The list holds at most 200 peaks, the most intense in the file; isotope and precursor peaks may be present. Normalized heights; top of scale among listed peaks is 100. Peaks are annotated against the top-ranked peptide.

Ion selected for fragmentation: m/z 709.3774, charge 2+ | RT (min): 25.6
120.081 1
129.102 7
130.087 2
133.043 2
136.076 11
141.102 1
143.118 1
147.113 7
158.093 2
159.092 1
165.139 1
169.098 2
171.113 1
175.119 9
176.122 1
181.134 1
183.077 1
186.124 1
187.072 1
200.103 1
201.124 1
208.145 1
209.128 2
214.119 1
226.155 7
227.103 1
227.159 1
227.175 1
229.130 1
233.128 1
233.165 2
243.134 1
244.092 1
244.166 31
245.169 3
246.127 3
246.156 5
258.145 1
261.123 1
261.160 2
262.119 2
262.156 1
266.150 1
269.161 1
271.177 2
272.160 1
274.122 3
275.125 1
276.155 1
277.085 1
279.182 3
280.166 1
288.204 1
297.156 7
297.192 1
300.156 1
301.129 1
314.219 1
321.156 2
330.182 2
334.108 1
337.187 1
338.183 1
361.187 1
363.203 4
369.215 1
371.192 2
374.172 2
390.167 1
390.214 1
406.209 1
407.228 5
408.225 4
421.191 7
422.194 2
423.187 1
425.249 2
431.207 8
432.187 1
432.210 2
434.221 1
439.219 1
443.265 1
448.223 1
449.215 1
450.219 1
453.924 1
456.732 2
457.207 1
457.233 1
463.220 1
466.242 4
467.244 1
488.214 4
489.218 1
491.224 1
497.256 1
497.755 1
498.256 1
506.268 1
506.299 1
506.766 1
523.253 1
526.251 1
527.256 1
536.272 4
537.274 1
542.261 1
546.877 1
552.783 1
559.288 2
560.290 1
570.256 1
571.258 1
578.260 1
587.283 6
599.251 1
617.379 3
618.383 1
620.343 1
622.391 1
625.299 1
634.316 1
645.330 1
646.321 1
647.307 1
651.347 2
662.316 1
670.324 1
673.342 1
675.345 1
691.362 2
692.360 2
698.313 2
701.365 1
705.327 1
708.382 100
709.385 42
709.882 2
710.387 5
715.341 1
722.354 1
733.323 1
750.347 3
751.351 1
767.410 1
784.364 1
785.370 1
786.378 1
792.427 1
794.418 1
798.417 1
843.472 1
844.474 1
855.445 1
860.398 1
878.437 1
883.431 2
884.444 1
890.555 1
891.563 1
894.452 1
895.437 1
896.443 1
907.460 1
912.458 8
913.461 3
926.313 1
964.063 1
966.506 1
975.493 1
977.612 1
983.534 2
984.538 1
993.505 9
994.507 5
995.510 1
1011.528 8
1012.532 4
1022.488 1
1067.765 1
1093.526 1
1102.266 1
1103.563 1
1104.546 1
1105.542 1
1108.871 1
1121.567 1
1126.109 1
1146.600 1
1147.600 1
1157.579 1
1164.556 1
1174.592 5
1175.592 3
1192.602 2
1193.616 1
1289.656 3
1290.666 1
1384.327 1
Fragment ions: {"147.113": "y1 +K", "244.166": "y2 +P", "407.228": "y3 +Y", "506.299": "y4 +V", "620.343": "y5 +N", "767.410": "y6 +F", "993.505": "y8 +PE", "497.256": "y8++", "1121.567": "y9 +Q", "1192.602": "y10 +A", "1289.656": "y11 +P", "645.330": "y11++", "226.155": "b2 +KP", "297.192": "b3 +A", "425.249": "b4 +Q", "651.347": "b6 +PE", "798.417": "b7 +F", "912.458": "b8 +N", "456.732": "b8++", "1011.528": "b9 +V", "506.268": "b9++", "1174.592": "b10 +Y", "129.102": "y1-H2O", "130.087": "y1-NH3", "878.437": "y7-H2O", "975.493": "y8-H2O", "1103.563": "y9-H2O", "1104.546": "y9-NH3", "208.145": "b2-H2O", "209.128": "b2-NH3", "279.182": "b3-H2O", "280.166": "b3-NH3", "408.225": "b4-NH3", "634.316": "b6-NH3", "894.452": "b8-H2O", "895.437": "b8-NH3", "448.223": "b8-NH3++", "497.755": "b9-NH3++", "983.534": "a9", "1146.600": "a10", "141.102": "internal-PA-CO", "169.098": "internal-PA", "186.124": "internal-NV-CO", "200.103": "internal-AQ", "214.119": "internal-NV", "227.103": "internal-PE", "233.128": "internal-YP-CO", "261.123": "internal-YP", "262.119": "internal-FN", "297.156": "internal-PAQ", "361.187": "internal-FNV", "374.172": "internal-PEF", "488.214": "internal-PEFN", "523.253": "internal-PAQPE", "587.283": "internal-PEFNV", "670.324": "internal-PAQPEF", "750.347": "internal-PEFNVY", "120.081": "imm(F)", "136.076": "imm(Y)", "227.159": "b2 13C", "245.169": "y2 13C", "457.233": "b8++ 13C", "489.218": "internal-PEFN 13C", "498.256": "b9-NH3++ 13C", "506.766": "b9++ 13C", "751.351": "internal-PEFNVY 13C", "896.443": "b8-NH3 13C", "913.461": "b8 13C", "984.538": "a9 13C", "994.507": "y8 13C", "995.510": "y8 13C2", "1012.532": "b9 13C", "1105.542": "y9-NH3 13C", "1147.600": "a10 13C", "1175.592": "b10 13C", "1193.616": "y10 13C", "1290.666": "y11 13C"}
Best match: KPAQPEFNVYPK [0.99]
Calculated monoisotopic mass: 1416.7402 Da | Precursor mass error: +0.1 ppm | Cleavages seen: 10 of 11 | Residues the ladder does not order: P5-E6

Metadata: Taxon: Homo sapiens. Conditions of this sample: clinical group: histologically normal; time: adult; material: monocytes; extract: basic reversed-phase peptide fractionation; method: basic reversed-phase fractionation, LTQ Orbitrap Elite; fraction: 05. The protease here was trypsin. Which fragmentation method? HCD.